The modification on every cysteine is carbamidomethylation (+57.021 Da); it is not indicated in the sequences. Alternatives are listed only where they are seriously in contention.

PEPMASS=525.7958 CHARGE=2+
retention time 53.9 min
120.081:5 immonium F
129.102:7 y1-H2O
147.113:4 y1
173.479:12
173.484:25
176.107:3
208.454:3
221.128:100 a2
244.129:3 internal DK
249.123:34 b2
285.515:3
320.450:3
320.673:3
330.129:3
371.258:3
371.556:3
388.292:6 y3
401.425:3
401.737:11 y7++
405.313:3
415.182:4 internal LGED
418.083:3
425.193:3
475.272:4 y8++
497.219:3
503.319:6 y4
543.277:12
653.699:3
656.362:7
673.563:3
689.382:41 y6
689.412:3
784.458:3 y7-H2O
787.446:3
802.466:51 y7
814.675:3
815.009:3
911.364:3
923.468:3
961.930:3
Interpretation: TFLGEDKLK
Assignment confidence: 99%
Alternative assignments: none found
Calculated monoisotopic mass: 1049.5757 Da | Precursor error: +1.3 ppm | Intensity explained: 70% | Backbone bonds with an ion: 6 of 8 | Organism: Chlamydomonas reinhardtii

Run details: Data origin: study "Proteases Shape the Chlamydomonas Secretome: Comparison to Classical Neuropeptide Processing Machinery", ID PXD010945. The sample derives from Chlamydomonas reinhardtii. Conditions of this sample: material: soluble secretome of mating gametes; extract: SDS-PAGE gel slice, tryptic digest. Digest: trypsin. Measured on Orbitrap Fusion (HCD).